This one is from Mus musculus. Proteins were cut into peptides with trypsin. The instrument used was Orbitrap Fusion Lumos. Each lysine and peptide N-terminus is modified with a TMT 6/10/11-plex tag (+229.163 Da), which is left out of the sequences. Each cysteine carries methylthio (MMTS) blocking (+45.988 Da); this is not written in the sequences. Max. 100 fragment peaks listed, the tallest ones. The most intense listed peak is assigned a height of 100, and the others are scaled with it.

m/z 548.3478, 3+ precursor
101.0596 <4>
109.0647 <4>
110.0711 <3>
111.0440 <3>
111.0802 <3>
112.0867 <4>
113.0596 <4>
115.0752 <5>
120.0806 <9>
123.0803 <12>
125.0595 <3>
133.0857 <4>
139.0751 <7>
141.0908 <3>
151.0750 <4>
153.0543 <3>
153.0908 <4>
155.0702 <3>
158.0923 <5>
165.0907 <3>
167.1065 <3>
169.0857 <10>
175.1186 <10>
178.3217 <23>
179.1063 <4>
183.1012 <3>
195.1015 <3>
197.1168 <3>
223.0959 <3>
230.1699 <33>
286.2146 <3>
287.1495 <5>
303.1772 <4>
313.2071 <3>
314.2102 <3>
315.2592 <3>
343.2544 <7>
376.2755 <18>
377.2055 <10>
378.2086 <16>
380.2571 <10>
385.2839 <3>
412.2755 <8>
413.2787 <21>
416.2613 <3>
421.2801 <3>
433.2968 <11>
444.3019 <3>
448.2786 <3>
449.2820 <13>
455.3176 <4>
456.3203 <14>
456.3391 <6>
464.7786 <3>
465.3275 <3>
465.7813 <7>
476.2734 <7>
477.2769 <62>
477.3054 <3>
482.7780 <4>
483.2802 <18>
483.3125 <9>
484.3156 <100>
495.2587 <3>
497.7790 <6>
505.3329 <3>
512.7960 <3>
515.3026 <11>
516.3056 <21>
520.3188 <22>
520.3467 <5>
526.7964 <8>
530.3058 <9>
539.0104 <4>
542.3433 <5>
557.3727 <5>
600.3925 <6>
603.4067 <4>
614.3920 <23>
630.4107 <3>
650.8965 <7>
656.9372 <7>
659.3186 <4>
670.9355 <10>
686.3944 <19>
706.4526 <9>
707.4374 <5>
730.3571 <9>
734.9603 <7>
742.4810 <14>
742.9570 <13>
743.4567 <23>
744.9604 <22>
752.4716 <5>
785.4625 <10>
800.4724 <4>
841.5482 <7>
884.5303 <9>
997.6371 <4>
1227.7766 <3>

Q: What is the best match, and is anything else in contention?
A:
* ILFRVVGVNIAGR | 0.99

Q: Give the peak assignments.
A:
y1 175.1186
y3 303.1772
y4 416.2613
y5 530.3058
y7 686.3944
y8 785.4625
y9 884.5303
y12++ 650.8965
b1 343.2544
b2 456.3391
b3 603.4067
b4++ 380.2571
b8++ 557.3727
b9 1227.7766
b9++ 614.3920
b10++ 670.9355
b11++ 706.4526
b12++ 734.9603
y1-NH3 158.0923
b4-NH3 742.4810
b5-NH3 841.5482
b5-NH3++ 421.2801
b7-NH3 997.6371
a1 315.2592
prec-H2O+++ 542.3433
R-NH3 immonium 112.0867
F immonium 120.0806
intact tag 230.1699

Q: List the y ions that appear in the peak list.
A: y1, y3, y4, y5, y7, y8, y9 and y12.